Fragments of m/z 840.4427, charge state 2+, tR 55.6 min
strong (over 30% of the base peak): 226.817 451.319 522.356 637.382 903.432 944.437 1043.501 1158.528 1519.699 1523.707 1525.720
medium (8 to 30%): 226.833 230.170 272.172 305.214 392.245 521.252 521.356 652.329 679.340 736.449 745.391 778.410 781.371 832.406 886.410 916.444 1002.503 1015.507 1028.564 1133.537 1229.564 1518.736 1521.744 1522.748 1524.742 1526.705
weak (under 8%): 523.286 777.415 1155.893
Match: (tmtpro)-SMEEYVN(deam)AK(tmtpro)
Match probability: 99%
PTMs: a TMTpro tag on the N-terminus, deamidation on N7 and a TMTpro tag on K9
Molecular formula: C61[13C]14H120N12[15N]4O24S
Calculated monoisotopic mass: 1678.8733 Da
Precursor mass error: -1.5 ppm
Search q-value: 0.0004
From protein: UDP-N-acetylmuramoylalanine--D-glutamate ligase (murD, Q6MIF8)
Location: 200-208
Species: Bdellovibrio bacteriovorus
Stretches of unproven order: none
Annotation: 305.21 whole tag | 392.25 b(1) | 451.32 y(1) | 522.36 y(2) | 523.29 b(2) | 637.38 y(3) | 652.33 b(3) | 736.45 y(4) | 781.37 b(4) | 916.44 a(5) | 944.44 b(5) | 1015.51 a(6) | 1028.56 y(6) | 1043.50 b(6) | 1158.53 b(7) | 1229.56 b(8)

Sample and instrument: Cleavage enzyme: trypsin. Instrument | Orbitrap Fusion Lumos.